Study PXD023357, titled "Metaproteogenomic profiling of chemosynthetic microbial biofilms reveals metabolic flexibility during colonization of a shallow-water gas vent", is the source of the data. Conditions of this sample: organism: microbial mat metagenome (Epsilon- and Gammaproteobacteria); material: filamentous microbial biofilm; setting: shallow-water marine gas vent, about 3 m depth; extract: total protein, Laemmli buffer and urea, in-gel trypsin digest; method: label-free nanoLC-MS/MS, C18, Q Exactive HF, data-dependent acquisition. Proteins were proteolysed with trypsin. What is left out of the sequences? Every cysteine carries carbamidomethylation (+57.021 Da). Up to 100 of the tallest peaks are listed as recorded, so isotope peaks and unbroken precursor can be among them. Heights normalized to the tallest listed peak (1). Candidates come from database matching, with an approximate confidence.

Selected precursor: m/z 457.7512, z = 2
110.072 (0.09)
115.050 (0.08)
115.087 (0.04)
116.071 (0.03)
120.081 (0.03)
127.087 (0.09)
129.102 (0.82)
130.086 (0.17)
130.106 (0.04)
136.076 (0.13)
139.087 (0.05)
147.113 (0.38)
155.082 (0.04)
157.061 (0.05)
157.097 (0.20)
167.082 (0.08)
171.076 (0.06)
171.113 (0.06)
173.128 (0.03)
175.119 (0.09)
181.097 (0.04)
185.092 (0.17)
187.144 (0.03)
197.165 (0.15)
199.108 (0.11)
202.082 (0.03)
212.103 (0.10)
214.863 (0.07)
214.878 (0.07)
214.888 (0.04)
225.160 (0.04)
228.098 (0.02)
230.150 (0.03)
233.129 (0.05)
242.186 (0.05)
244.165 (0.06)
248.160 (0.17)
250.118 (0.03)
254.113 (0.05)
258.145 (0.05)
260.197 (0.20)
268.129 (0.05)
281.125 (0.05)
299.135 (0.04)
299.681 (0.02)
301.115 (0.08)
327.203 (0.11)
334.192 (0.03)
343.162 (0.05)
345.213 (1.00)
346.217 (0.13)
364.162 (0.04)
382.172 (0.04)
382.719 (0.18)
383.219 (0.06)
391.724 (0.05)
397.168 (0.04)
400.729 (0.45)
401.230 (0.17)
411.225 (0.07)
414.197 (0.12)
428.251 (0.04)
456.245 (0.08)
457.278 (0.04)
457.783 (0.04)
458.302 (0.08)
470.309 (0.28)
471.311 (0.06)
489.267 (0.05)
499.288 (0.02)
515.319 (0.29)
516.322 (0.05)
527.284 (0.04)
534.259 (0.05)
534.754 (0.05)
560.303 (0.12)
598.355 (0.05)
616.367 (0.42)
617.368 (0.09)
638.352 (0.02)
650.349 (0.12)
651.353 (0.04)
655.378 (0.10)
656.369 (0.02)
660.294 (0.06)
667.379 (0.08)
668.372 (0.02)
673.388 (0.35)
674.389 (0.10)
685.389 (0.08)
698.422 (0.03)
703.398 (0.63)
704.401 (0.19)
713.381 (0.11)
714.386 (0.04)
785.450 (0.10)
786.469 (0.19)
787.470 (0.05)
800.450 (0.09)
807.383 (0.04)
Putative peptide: GGPSTGIPTK
Assignment confidence: 0.99
Mods: none
Molecular formula: C39H67N11O14
Calculated mass: 913.4869 Da
Mass error: +1.0 ppm
Neutral mass: 913.488 Da
Residues the ladder does not order: G6-I7
Peak labels: 115.05 is b2, 127.09 is GP-CO internal, 129.10 is y1-H2O, 130.09 is y1-NH3, 130.11 is y1-H2O M+1, 147.11 is y1, 155.08 is GP internal, 157.10 is PS-CO internal, 167.08 is PS-H2O internal, 171.11 is GI internal, 181.10 is PT-H2O internal, 185.09 is PS internal, 199.11 is PT internal, 212.10 is b3, 230.15 is y2-H2O, 248.16 is y2, 281.13 is b4-H2O, 299.14 is b4, 299.68 is y6-H2O²⁺, 327.20 is y3-H2O, 343.16 is GPST internal, 345.21 is y3, 346.22 is y3 M+1, 382.17 is b5-H2O, 391.72 is y8-H2O²⁺, 400.73 is y8²⁺, 401.23 is y8²⁺ M+1, 456.25 is PSTGI internal, 515.32 is y5, 516.32 is y5 M+1, 598.36 is y6-H2O, 616.37 is y6, 617.37 is y6 M+1, 685.39 is y7-H2O, 703.40 is y7, 704.40 is y7 M+1, 800.45 is y8
Apparently also in the isolation window: KILANDLK, charge 2, m/z 457.79; its peaks: 242.19 is b2, 260.20 is y2, 489.27 is y4, 560.30 is y5, 655.38 is b6, 673.39 is y6, 786.47 is y7